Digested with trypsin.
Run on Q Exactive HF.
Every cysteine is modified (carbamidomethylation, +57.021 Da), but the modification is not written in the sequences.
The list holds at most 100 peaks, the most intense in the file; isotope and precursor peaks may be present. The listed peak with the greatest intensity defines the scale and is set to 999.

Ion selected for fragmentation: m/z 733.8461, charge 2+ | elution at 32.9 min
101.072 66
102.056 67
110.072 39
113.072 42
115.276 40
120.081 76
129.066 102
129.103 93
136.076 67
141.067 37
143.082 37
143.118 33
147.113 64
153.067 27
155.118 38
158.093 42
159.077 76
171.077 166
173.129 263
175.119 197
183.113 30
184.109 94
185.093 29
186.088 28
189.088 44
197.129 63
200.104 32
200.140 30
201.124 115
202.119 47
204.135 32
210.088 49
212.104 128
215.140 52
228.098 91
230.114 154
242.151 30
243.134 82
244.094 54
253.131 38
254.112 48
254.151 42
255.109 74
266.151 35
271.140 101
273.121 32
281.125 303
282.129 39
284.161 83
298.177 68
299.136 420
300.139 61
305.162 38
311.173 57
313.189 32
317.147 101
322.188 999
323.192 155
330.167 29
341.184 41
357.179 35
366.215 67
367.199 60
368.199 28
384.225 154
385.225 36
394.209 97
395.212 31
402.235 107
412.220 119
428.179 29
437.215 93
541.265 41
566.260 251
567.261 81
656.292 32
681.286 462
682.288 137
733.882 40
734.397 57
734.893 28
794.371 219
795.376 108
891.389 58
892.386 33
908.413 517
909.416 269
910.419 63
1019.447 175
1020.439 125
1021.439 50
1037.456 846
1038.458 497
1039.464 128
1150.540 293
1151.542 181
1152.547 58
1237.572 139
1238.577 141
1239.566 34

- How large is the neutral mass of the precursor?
  1465.678 Da = 2 × (m/z − 1.00728).

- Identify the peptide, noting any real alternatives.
  1) AGTSIENIDEDFR [almost certain]

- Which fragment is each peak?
  a2	101.072
imm. E	102.056
imm. F	120.081
b2	129.066
GT-H2O internal	141.067
y1-NH3	158.093
GT internal	159.077
TS-H2O internal	171.077
SI-CO internal	173.129
y1	175.119
SI-H2O internal	183.113
TS internal	189.088
SI internal	201.124
a3	202.119
b3-H2O	212.104
IE-CO internal	215.140
b3	230.114
IE internal	243.134
EN internal	244.094
b4-H2O	299.136
b4-H2O isotope	300.139
y2-NH3	305.162
b4	317.147
y2	322.188
y2 isotope	323.192
SIE internal	330.167
IEN internal	357.179
b5-H2O	412.220
y3	437.215
b6-H2O	541.265
y4	566.260
y4 isotope	567.261
b7-NH3	656.292
y5	681.286
y5 isotope	682.288
y6	794.371
y6 isotope	795.376
y7-NH3	891.389
y7-NH3 isotope	892.386
y7	908.413
y7 isotope	909.416
y7 2nd isotope	910.419
y8-H2O	1019.447
y8	1037.456
y8 isotope	1038.458
y8 2nd isotope	1039.464
y9	1150.540
y9 isotope	1151.542
y9 2nd isotope	1152.547
y10	1237.572
y10 isotope	1238.577

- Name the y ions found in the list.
  y1, y2, y3, y4, y5, y6, y7, y8, y9 and y10.

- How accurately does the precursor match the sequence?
  The computed m/z is 733.8415; the error is therefore +6.2 ppm.

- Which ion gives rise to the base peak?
  mz=322.188; ion=y2; description=the last 2 residues (FR), charge 1+